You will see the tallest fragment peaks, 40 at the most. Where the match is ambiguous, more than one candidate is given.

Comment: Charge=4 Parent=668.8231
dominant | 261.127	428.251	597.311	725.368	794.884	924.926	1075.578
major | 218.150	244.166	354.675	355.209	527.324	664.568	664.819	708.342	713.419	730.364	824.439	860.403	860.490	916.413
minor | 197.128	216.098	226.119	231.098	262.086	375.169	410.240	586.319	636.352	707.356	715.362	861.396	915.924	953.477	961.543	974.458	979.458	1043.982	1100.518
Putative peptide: KNTELEEW(+31.99)LRQEMEVQNQHAK - 0.80 / something else - 0.20
Ion assignments: int(NT) 216.098 | y(2) 218.150 | b(2)-NH3 226.119 | int(TE) 231.098 | y(6)-NH3^2 354.675 | y(3) 355.209 | b(5) 586.319 | y(5) 597.311 | precursor-NH3^4 664.568 | precursor-NH3^4 M+1 664.819 | y(6)-NH3 708.342 | b(6) 715.362 | y(6) 725.368 | b(11)^2 730.364 | b(12)^2 794.884 | y(7) 824.439 | b(13)^2 860.403 | b(14)-H2O^2 915.924 | b(14)-NH3^2 916.413 | b(14)^2 924.926 | y(8) 953.477 | b(15)^2 974.458 | y(15)^2 979.458 | y(16)^2 1043.982 | y(17)^2 1100.518

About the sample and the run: Species of origin: Homo sapiens. The sample: material: purified recombinant MRN complex with ATM and DNA; strain: Expi293F (expression host); treatment: BS3 crosslinking with 80 bp dsDNA, ATP and ATM; extract: in-gel trypsin digest. Digestion: trypsin. The mass spectrometer was Orbitrap Exploris 480. These are deconvoluted peaks, so an ion of higher charge, the precursor included, can appear at its 1+ m/z.